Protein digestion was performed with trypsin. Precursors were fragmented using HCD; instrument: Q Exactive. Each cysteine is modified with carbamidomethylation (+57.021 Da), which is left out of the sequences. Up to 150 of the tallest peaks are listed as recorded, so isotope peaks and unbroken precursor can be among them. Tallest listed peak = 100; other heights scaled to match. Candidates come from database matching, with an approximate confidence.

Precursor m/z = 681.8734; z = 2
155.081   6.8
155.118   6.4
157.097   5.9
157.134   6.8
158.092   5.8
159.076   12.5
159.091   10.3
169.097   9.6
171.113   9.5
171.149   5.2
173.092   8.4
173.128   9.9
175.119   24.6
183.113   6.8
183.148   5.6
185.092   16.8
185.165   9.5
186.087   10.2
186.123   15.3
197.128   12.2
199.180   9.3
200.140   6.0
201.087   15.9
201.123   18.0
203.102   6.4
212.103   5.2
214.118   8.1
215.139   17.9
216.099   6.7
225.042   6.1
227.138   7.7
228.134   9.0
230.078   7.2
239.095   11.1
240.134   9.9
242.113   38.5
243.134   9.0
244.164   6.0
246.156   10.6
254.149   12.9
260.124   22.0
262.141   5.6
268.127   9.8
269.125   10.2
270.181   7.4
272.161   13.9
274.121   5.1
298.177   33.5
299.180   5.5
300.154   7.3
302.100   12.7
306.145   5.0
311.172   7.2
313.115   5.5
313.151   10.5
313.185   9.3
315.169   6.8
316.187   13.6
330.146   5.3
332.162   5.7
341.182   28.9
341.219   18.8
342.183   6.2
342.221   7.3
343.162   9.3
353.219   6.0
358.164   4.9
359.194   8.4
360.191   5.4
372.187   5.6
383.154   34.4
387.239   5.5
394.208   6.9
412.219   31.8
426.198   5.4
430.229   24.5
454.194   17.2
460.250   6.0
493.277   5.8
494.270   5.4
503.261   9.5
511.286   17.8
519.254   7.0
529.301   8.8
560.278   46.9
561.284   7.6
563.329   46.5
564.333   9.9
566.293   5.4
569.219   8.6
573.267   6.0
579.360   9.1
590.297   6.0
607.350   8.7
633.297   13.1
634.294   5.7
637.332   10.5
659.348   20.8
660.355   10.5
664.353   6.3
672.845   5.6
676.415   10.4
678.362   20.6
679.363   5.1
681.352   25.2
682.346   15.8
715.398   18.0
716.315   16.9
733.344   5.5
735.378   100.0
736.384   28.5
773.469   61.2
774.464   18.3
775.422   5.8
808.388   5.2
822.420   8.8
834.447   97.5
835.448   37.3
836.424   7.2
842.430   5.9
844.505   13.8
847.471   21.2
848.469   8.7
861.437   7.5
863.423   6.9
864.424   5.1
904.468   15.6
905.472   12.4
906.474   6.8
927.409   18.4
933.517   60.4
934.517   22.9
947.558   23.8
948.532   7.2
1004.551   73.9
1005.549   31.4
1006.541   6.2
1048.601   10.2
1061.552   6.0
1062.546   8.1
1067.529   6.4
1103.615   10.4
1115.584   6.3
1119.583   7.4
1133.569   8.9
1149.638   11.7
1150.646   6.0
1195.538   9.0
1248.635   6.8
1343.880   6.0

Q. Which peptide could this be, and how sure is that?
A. SATVAVVGN[Deamidated]GFIAR (very high, 99%)

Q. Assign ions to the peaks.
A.
158.092: y1-NH3
159.076: b2
175.119: y1
230.078: internal GN[Deamidated]G
242.113: b3-H2O
246.156: y2
254.149: internal ATV-H2O
260.124: b3
270.181: internal VAV
272.161: internal ATV
341.182: b4-H2O
342.183: b4-H2O iso1
359.194: b4
412.219: b5-H2O
430.229: b5
494.270: y10-NH3^2
511.286: b6-H2O
529.301: b6
563.329: y5
564.333: y5 iso1
678.362: y6
679.363: y6 iso1
735.378: y7
736.384: y7 iso1
834.447: y8
835.448: y8 iso1
933.517: y9
934.517: y9 iso1
1004.551: y10
1005.549: y10 iso1
1103.615: y11

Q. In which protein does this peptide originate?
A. Pectinesterase (LOC104222316, A0A1U7WC95, Nicotiana sylvestris), residues 324 to 337; it is shared, with other genes numbering 2.

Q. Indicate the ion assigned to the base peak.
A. Assignment for m/z 735.378: y7, i.e. the last 7 residues (GNGFIAR), charge 1+.

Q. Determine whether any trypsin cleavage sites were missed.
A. The peptide contains none.

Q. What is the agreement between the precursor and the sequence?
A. The calculated m/z comes out at 681.8724, for an error of +1.4 ppm.